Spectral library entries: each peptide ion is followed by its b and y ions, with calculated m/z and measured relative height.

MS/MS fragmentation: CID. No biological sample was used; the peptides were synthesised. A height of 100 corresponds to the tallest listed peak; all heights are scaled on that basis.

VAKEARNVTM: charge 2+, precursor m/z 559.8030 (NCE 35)
171.113; 2 b(2) | 251.106; 13 y(2)
299.208; 4 b(3) | 350.174; 8 y(3)
385.219; 6 b(7)^2+ | 428.250; 16 b(4)
434.754; 23 b(8)^2+ | 464.217; 4 y(4)
474.750; 100 y(8)^2+ | 485.277; 64 b(9)^2+
499.287; 4 b(5) | 510.269; 41 y(9)^2+
620.318; 7 y(5) | 655.389; 5 b(6)
691.356; 36 y(6) | 769.432; 7 b(7)
820.398; 52 y(7) | 868.500; 32 b(8)
948.493; 11 y(8) | 969.548; 4 b(9)
1019.530; 1 y(9)

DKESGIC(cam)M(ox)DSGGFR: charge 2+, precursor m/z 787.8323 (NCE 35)
244.129; 6 b(2) | 322.187; 2 y(2)
373.172; 21 b(3) | 379.209; 4 y(3)
436.230; 11 y(4) | 460.204; 9 b(4)
473.181; 4 y(8)^2+ | 517.225; 5 b(5)
523.262; 100 y(5) | 526.705; 1 b(9)^2+
529.723; 2 y(9)^2+ | 558.234; 1 y(10)^2+
601.750; 2 y(11)^2+ | 630.309; 34 b(6)
638.289; 18 y(6) | 666.271; 5 y(12)^2+
700.776; 1 b(13)^2+ | 730.319; 85 y(13)^2+
790.340; 2 b(7) | 937.375; 7 b(8)
945.355; 83 y(8) | 1052.402; 60 b(9)
1058.439; 13 y(9) | 1115.461; 36 y(10)
1139.434; 18 b(10) | 1196.456; 2 b(11)
1202.493; 68 y(11) | 1253.477; 2 b(12)
1331.536; 32 y(12) | 1400.546; 4 b(13)

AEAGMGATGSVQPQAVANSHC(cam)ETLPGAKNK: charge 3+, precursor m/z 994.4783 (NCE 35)
329.146; 3 b(4) | 389.251; 1 y(3)
414.751; 3 y(8)^2+ | 460.288; 10 y(4)
517.309; 6 y(5) | 559.287; 1 y(10)^2+
588.245; 6 b(7) | 614.362; 13 y(6)
627.817; 3 y(11)^2+ | 671.333; 9 y(12)^2+
689.292; 11 b(8) | 727.446; 4 y(7)
728.354; 6 y(13)^2+ | 746.314; 3 b(9)
813.407; 5 y(15)^2+ | 828.494; 3 y(8)
833.346; 11 b(10) | 848.925; 6 y(16)^2+
912.955; 6 y(17)^2+ | 932.414; 13 b(11)
932.934; 8 b(20)^2+ | 957.536; 11 y(9)
961.481; 77 y(18)^2+ | 1025.510; 25 y(19)^2+
1060.473; 6 b(12) | 1075.045; 24 y(20)^2+
1077.471; 3 b(22)^2+ | 1117.567; 3 y(10)
1118.561; 31 y(21)^2+ | 1147.071; 84 y(22)^2+
1157.526; 2 b(13) | 1184.536; 4 b(24)^2+
1197.595; 96 y(23)^2+ | 1233.063; 33 b(25)^2+
1254.626; 10 y(11) | 1261.574; 100 b(26)^2+
1297.092; 5 b(27)^2+ | 1327.145; 6 y(26)^2+
1341.658; 4 y(12) | 1355.655; 5 y(27)^2+
1356.621; 6 b(15) | 1391.174; 7 y(28)^2+
1455.701; 5 y(13) | 1625.806; 2 y(15)

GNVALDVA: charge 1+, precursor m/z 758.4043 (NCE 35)
342.177; 2 b(4) | 417.234; 1 y(4)
455.261; 8 b(5) | 488.271; 2 y(5)
570.288; 12 b(6) | 587.340; 2 y(6)
669.357; 100 b(7) | 701.383; 4 y(7)

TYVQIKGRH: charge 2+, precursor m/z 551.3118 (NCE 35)
156.077; 3 y(1) | 265.118; 48 b(2)
305.693; 2 y(5)^2+ | 312.178; 6 y(2)
364.187; 20 b(3) | 369.199; 70 y(3)
369.722; 12 y(6)^2+ | 419.256; 100 y(7)^2+
473.777; 33 b(8)^2+ | 492.245; 25 b(4)
497.294; 66 y(4) | 500.788; 66 y(8)^2+
605.329; 19 b(5) | 610.378; 43 y(5)
733.424; 4 b(6) | 738.437; 52 y(6)
790.446; 4 b(7) | 837.505; 29 y(7)
946.547; 58 b(8)

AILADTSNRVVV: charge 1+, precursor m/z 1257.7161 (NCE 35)
472.324; 1 y(4) | 585.324; 2 b(6)
586.367; 2 y(5) | 673.399; 3 y(6)
774.447; 100 y(7) | 889.474; 4 y(8)
942.500; 19 b(9) | 960.511; 2 y(9)
1041.569; 7 b(10) | 1073.595; 2 y(10)
1140.637; 15 b(11)

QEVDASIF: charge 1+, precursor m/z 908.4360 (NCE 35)
258.108; 2 b(2) | 357.177; 13 b(3)
366.202; 1 y(3) | 437.239; 5 y(4)
472.204; 10 b(4) | 543.241; 24 b(5)
552.266; 6 y(5) | 630.273; 33 b(6)
651.335; 7 y(6) | 743.357; 100 b(7)
780.377; 1 y(7)

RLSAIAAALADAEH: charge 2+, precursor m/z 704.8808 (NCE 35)
285.119; 4 y(2) | 342.214; 2 b(7)^2+
356.156; 13 y(3) | 357.224; 2 b(3)
377.732; 6 b(8)^2+ | 428.262; 2 b(4)
434.712; 6 y(9)^2+ | 469.793; 4 b(10)^2+
471.183; 9 y(4) | 527.306; 3 b(11)^2+
541.346; 9 b(5) | 542.221; 15 y(5)
562.825; 2 b(12)^2+ | 612.383; 10 b(6)
655.305; 12 y(6) | 683.420; 19 b(7)
726.342; 11 y(7) | 754.457; 32 b(8)
797.379; 5 y(8) | 867.541; 25 b(9)
868.416; 17 y(9) | 938.578; 22 b(10)
981.500; 2 y(10) | 1053.605; 50 b(11)
1124.642; 27 b(12) | 1252.653; 3 y(13)
1253.685; 100 b(13)

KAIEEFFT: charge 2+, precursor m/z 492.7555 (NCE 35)
267.134; 14 y(2) | 313.223; 7 b(3)
414.202; 7 y(3) | 433.226; 21 b(7)^2+
442.266; 11 b(4) | 543.245; 7 y(4)
571.309; 18 b(5) | 672.288; 7 y(5)
718.377; 39 b(6) | 865.445; 100 b(7)

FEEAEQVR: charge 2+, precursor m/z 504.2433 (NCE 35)
175.119; 4 y(1) | 266.148; 1 y(4)^2+
274.187; 6 y(2) | 277.118; 41 b(2)
366.188; 4 y(6)^2+ | 402.246; 10 y(3)
406.161; 13 b(3) | 430.709; 3 y(7)^2+
477.198; 10 b(4) | 531.289; 19 y(4)
602.326; 32 y(5) | 606.241; 4 b(5)
731.368; 100 y(6) | 734.299; 3 b(6)
833.368; 5 b(7) | 860.411; 5 y(7)